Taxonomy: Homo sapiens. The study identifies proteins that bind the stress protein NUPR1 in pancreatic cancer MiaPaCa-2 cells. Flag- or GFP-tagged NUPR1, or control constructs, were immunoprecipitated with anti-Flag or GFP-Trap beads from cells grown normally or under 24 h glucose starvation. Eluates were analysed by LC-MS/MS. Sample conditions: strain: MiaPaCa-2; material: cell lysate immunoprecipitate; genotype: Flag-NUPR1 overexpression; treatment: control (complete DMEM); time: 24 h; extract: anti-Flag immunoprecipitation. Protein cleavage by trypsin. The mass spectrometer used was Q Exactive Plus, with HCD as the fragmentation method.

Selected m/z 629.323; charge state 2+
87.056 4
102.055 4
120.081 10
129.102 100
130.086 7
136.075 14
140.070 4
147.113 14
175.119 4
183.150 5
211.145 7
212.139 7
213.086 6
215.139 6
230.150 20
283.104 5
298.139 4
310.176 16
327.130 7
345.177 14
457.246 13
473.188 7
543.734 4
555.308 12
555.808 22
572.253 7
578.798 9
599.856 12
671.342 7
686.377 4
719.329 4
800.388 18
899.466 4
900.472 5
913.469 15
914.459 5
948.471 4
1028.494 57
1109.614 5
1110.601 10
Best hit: TKDIEDVFYK
Est. probability: 99%
PTMs: none
Backbone bonds with an ion: 8 of 9
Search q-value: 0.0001
Source protein: Serine/arginine-rich splicing factor 1 (SRSF1, Q07955)
Taxon: Homo sapiens
Stretches of unproven order: D6-V7
Ions assigned:
- 102.055: imm E
- 120.081: imm F
- 129.102: y(1)-H2O
- 130.086: y(1)-NH3
- 136.075: imm Y
- 147.113: y(1)
- 212.139: b(2)-H2O
- 230.150: b(2)
- 310.176: y(2)
- 345.177: b(3)
- 457.246: y(3)
- 473.188: internal DIED
- 578.798: y(9)++
- 671.342: y(5)
- 800.388: y(6)
- 913.469: y(7)
- 948.471: b(8)
- 1028.494: y(8)